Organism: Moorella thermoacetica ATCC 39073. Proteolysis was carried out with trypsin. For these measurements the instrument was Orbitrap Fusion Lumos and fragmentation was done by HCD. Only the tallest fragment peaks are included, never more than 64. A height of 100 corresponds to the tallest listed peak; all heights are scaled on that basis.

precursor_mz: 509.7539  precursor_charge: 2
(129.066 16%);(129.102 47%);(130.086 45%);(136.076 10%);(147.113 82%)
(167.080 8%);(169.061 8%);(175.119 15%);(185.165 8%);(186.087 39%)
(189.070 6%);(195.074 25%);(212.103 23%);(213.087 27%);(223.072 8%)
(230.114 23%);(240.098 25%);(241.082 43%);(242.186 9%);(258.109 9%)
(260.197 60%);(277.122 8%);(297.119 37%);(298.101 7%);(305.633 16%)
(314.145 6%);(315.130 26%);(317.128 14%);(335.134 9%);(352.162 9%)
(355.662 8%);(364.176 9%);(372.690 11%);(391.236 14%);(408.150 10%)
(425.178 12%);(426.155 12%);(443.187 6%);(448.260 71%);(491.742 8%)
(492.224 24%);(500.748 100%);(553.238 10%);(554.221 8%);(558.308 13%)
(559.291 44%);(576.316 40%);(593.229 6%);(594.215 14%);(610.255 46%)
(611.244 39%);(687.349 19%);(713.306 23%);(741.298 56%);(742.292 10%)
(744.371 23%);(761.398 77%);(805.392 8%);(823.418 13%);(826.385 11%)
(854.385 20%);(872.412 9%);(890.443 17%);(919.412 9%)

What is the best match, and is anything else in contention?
{"QEGQQGMLK": 0.99}

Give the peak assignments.
y1 +K at 147.11, y2 +L at 260.20, y3 +M at 391.24, y4 +G at 448.26, y5 +Q at 576.32, y7 +GQ at 761.40, y8 +E at 890.44, b2 +QE at 258.11, b3 +G at 315.13, b4 +Q at 443.19, y1-H2O at 129.10, y1-NH3 at 130.09, y2-H2O at 242.19, y5-NH3 at 559.29, y6-NH3 at 687.35, y7-NH3 at 744.37, y7-NH3++ at 372.69, b2-H2O at 240.10, b2-NH3 at 241.08, b3-H2O at 297.12, b3-NH3 at 298.10, b4-H2O at 425.18, b5-H2O at 553.24, b5-NH3 at 554.22, b6-H2O at 610.26, b6-NH3 at 611.24, b7-H2O at 741.30, b7-NH3 at 742.29, b8-H2O at 854.39, a2 at 230.11, prec-H2O++ at 500.75, int(GQ) at 186.09, int(GM) at 189.07, int(GQQ) at 314.15, int(QGM) at 317.13

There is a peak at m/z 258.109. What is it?
The signal at m/z 258.109 corresponds to b2, namely the first 2 residues (QE), charge 1+.